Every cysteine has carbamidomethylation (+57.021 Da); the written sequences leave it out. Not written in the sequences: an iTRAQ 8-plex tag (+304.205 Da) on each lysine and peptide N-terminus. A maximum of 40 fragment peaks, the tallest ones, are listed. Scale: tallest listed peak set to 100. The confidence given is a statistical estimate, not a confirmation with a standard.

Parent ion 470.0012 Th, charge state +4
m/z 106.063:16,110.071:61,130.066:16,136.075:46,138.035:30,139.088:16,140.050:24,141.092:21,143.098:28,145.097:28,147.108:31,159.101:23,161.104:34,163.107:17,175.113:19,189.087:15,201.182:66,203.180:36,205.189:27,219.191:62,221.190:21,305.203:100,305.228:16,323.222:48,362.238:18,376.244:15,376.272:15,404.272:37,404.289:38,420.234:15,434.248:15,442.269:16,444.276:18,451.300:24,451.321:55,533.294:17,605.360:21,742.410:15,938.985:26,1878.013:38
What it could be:
1. RAPPLSDRDFNER, probability 60%
Neutral mass: 1875.976 Da
Interpreted peaks: no assignments

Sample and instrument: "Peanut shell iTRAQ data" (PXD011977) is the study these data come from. The sample was sourced from Arachis hypogaea. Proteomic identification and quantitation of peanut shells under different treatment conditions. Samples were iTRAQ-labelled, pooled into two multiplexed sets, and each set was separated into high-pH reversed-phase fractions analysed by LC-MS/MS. Conditions of this sample: run type: fraction series; material: shell; extract: high-pH reversed-phase peptide fraction; itraq channels: mixed treatment conditions. The peptides come from proteins digested with trypsin. The spectra were recorded on TripleTOF 5600.